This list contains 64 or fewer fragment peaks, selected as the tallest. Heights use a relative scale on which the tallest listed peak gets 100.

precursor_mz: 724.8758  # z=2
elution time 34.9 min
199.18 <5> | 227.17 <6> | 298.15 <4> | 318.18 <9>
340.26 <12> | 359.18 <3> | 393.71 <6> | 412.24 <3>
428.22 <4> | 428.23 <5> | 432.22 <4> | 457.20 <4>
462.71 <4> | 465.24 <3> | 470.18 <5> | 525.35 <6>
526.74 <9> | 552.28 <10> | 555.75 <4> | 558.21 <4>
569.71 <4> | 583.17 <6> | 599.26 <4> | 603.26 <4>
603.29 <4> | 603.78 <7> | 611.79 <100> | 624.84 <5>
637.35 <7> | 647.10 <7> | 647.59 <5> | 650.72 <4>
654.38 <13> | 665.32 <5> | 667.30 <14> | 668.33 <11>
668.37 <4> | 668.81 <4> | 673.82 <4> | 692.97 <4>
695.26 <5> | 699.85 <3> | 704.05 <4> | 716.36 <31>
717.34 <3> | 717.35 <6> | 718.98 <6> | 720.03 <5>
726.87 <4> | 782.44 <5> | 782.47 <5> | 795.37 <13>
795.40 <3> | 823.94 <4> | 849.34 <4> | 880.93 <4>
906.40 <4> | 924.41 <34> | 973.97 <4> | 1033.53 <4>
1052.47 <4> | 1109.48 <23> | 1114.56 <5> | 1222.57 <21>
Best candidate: not identified
Measured neutral mass: 1447.737 Da

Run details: Biological source: Bos taurus. Sample details: material: feces; setting: rewilded free-ranging herd, forest and coastal foraging; extract: microbial cell protein, in-gel tryptic digest. Proteins were subjected to digestion with trypsin. Acquired on timsTOF Pro.